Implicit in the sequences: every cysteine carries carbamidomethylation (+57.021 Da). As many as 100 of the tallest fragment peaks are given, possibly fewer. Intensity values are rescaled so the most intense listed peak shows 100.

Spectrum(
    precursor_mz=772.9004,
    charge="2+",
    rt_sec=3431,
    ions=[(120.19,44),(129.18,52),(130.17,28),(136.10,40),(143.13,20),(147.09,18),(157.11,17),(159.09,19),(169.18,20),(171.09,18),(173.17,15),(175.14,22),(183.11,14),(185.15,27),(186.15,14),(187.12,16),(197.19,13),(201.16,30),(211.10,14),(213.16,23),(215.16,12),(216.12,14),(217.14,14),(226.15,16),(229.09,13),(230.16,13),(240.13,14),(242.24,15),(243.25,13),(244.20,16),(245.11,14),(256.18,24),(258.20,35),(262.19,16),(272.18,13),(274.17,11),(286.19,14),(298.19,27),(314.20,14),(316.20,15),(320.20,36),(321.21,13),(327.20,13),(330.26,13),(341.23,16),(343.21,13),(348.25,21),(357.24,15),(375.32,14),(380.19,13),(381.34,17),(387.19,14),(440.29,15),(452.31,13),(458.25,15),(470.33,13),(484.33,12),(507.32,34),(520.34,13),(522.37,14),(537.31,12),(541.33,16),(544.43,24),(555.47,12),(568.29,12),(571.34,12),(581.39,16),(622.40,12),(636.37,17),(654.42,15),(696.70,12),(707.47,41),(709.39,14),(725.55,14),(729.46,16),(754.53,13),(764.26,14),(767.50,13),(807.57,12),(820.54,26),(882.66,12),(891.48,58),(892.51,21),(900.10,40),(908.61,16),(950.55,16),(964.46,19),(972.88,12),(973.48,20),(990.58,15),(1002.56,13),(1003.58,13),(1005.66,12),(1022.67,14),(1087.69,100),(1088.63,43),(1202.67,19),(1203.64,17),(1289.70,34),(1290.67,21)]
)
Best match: AAISDPVALAEWSSK - 99%
Modifications: none | Monoisotopic mass: 1543.7882 Da | Mass error: -1.3 ppm | Source protein: Uncharacterized protein (A0A913XA20) | Protein's organism: Exaiptasia diaphana | Neutral mass: 1543.786 Da
Annotated peaks: 1087.69 is y10+; 891.48 is y8+; 129.18 is y1-H2O+; 1088.63 is y10+ M+1; 707.47 is y6+; 1289.70 is y12+; 507.32 is y4+; 820.54 is y7+ or b9-H2O+; 544.43 is y10++; 256.18 is b3+; 892.51 is y8+ M+1; 1290.67 is y12+ M+1; 143.13 is b2+; 1202.67 is y11+; 159.09 is imm. W; 147.09 is y1+; 1203.64 is y11+ M+1; 636.37 is y5+; 440.29 is b5-H2O+; 458.25 is b5+; 654.42 is b7+; 990.58 is y9+; 217.14 is y2-NH3+; 321.21 is y3+; 343.21 is b4+; 537.31 is b6-H2O+; 555.47 is b6+

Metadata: The sample is from Exaiptasia diaphana. Digested with trypsin. Spectra were recorded on Orbitrap Fusion Lumos using HCD fragmentation. MS2 resolution: low (0.5 m/z tolerance).